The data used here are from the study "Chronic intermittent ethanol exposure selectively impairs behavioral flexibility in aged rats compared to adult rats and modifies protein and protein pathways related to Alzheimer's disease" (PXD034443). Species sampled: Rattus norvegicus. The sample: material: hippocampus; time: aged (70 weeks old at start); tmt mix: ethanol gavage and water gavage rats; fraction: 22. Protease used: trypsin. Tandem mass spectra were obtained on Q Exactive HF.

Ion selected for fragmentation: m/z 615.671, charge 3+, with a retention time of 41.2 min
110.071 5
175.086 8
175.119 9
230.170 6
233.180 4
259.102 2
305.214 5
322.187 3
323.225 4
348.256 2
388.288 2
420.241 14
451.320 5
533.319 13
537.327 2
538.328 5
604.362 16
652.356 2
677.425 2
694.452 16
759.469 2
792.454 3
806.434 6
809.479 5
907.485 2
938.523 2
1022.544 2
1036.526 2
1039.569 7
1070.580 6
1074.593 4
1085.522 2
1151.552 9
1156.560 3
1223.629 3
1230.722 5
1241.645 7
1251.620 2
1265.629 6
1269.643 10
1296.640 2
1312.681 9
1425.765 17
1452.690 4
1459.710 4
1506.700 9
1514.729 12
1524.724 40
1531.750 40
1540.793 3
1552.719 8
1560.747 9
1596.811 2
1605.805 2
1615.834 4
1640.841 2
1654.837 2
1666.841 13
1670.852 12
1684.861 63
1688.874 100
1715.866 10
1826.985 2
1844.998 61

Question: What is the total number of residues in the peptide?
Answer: Peptide length = 10 residues.

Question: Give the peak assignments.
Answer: 175.119 y1 +R; 694.452 y3 +SK[TMTpro]; 809.479 y4 +D; 938.523 y5 +E; 1039.569 y6 +T; 1241.645 y7 +W[Oxidation]; 1312.681 y8 +A; 1425.765 y9 +I; 420.241 b1 +[TMTpro]-D; 604.362 b3 +IA; 806.434 b4 +W[Oxidation]; 907.485 b5 +T; 1036.526 b6 +E; 1151.552 b7 +D; 677.425 y3-NH3; 792.454 y4-NH3; 1022.544 y6-NH3; 1223.629 y7-H2O; 1844.998 precursor; 305.214 intact tag

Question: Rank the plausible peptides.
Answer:
* [TMTpro]-DIAW[Oxidation]TEDSK[TMTpro]R [very likely]

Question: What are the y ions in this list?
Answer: y1, y3, y4, y5, y6, y7, y8 and y9.

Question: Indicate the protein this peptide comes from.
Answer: WD repeat-containing protein 1 (Wdr1, Q5RKI0), residues 107 to 116.

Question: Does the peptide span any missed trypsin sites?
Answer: Count: 1. Location: after K9.

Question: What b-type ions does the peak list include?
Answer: b1, b3, b4, b5, b6 and b7.